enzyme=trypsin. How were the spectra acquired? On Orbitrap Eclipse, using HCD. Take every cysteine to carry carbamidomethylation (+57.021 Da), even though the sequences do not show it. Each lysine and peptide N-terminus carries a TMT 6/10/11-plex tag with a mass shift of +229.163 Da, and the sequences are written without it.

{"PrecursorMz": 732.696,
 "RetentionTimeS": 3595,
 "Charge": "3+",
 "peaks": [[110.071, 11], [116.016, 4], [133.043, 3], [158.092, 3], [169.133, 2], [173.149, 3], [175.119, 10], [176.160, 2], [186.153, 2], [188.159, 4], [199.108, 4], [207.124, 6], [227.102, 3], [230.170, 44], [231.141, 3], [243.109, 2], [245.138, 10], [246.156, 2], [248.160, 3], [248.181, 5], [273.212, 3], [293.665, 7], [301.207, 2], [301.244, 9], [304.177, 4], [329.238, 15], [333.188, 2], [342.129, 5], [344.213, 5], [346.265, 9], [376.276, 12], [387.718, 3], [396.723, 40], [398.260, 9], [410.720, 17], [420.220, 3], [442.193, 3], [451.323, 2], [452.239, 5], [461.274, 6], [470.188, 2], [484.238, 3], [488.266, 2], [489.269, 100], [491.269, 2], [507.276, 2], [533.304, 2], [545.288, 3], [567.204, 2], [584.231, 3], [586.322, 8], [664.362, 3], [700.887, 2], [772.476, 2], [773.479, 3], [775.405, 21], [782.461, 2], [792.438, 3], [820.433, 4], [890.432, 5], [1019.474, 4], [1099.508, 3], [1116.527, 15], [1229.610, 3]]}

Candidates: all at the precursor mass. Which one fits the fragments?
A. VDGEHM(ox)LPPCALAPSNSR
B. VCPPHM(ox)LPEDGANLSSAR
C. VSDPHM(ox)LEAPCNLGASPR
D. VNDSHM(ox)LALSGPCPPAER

The answer is B. Ion types: b and y; matched: 2 for A, 16 for B, 2 for C and 2 for D.

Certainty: very strong, 99%
Ions assigned:
- 110.07: imm. H
- 133.04: imm. C(cam)
- 158.09: y(1)-NH3
- 175.12: y(1)
- 199.11: PE-CO internal
- 227.10: PE internal
- 230.17: cleaved tag
- 243.11: GAN internal
- 246.16: y(2)
- 301.24: a(1)
- 329.24: b(1)
- 333.19: y(3)
- 342.13: PED internal
- 410.72: b(5)²⁺
- 420.22: y(4)
- 461.27: a(2)
- 470.19: PEDGA internal
- 484.24: b(6)²⁺
- 489.27: b(2)
- 533.30: y(5)
- 584.23: PEDGAN internal
- 586.32: b(3)
- 775.41: y(8)
- 792.44: a(5)
- 820.43: b(5)
- 890.43: y(9)
- 1019.47: y(10)
- 1099.51: y(11)-NH3
- 1116.53: y(11)
- 1229.61: y(12)